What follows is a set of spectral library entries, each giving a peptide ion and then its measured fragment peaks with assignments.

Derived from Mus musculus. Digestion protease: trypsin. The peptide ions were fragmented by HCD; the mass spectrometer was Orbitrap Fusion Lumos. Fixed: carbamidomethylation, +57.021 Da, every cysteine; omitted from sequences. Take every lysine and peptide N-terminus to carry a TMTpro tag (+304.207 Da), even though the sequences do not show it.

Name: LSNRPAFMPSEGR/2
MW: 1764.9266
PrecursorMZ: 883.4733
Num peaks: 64
149.125 3
149.134 6
149.143 10
149.154 10
149.163 5
158.092 3 y(1)-NH3+
175.119 13 y(1)+
178.259 11
210.025 3
215.114 2 y(2)-NH3+
230.171 7
232.140 37 y(2)+
305.215 6 whole tag
390.304 4 a(1)+
418.300 7 b(1)+
451.320 8
485.233 3
505.332 4 b(2)+
528.242 5 y(5)-NH3+
545.267 9 y(5)+
579.379 3
611.339 3 b(8)++
619.373 3 b(3)+
631.310 3 y(11)++
636.402 4
676.309 4 y(6)+
693.466 3
733.453 5
747.480 3 a(4)+
758.448 5 b(4)-NH3+
762.393 3
767.907 5 b(11)++
775.474 9 b(4)+
796.405 3
805.421 15
823.379 3 y(7)+
853.453 18
862.460 12
865.951 4
868.466 7
874.467 29 parent-H2O++
874.958 100 parent-NH3++
926.539 4 b(6)-NH3+
965.573 3
991.467 34 y(9)+
1073.611 5 b(7)-NH3+
1193.683 7 a(8)+
1204.650 4 b(8)-NH3+
1221.674 5 b(8)+
1331.614 4 y(12)-NH3+
1452.706 4
1506.807 8 a(11)+
1519.748 3
1534.801 17 b(11)+
1548.772 4
1549.792 5
1551.777 3
1563.810 3
1588.771 6
1590.798 3
1591.791 19
1608.833 6
1609.825 10
1611.739 3
Match confidence: almost certain, 99%

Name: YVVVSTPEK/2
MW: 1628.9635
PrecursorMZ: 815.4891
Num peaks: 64
149.144 4
149.150 5
149.156 2
149.165 2
171.149 2 internal-VV-CO
173.149 4
178.264 7
199.144 3 internal-VV
230.170 27
232.177 5
248.194 3
263.140 2
305.215 26 whole tag
373.208 2
382.229 2
385.232 2
388.289 7
440.283 32 a(1)+
448.253 4
451.321 37 y(1)+
467.276 3
468.278 84 b(1)+
505.275 2
517.280 2
520.292 3
521.293 4
522.298 5
539.352 12 a(2)+
566.354 2
567.347 83 b(2)+
580.364 6 y(2)+
638.420 9 a(3)+
665.421 2
666.416 76 b(3)+
676.414 3
677.416 100 y(3)+
708.368 2
711.373 2
734.437 3
737.488 5 a(4)+
760.453 2 y(4)-H2O+
765.484 44 b(4)+
778.465 21 y(4)+
829.477 5
834.507 13 b(5)-H2O+
847.482 4 y(5)-H2O+
852.516 22 b(5)+
865.495 30 y(5)+
891.526 6
909.537 3
917.541 3
925.566 3 a(6)+
935.554 20 b(6)-H2O+
953.565 9 b(6)+
964.565 23 y(6)+
1063.632 10 y(7)+
1162.702 5 y(8)+
1179.659 2 b(8)+
1325.767 3
1400.807 3
1469.847 5
1470.831 3
1472.840 7
1474.858 9
Match confidence: almost certain, 99%

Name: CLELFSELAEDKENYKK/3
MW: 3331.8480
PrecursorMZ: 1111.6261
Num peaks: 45
100.386 2
103.439 2
104.196 2
115.990 3
120.080 4 F immonium
158.965 3
173.150 4
178.262 100
188.200 3
192.146 3
209.310 3
213.439 4
217.588 3
222.398 3
227.672 4
230.170 20
232.177 4
246.049 4
247.293 3
264.922 4
271.146 4
288.758 4
305.215 12 whole tag
309.710 4
388.288 10
451.321 12 y(1)+
465.247 13 b(1)+
550.336 4 a(2)+
578.332 7 b(2)+
707.372 31 b(3)+
792.458 4 a(4)+
820.457 15 b(4)+
861.544 11 y(6)++
967.526 8 b(5)+
1046.686 8 y(3)+
1160.385 4
1183.594 7 b(7)+
1225.628 5 b(15)++
1257.211 5 y(13)++
1289.773 5 y(5)+
1450.569 4
1563.962 5
1579.848 6
1586.859 10
1588.376 11
Match confidence: almost certain, 99%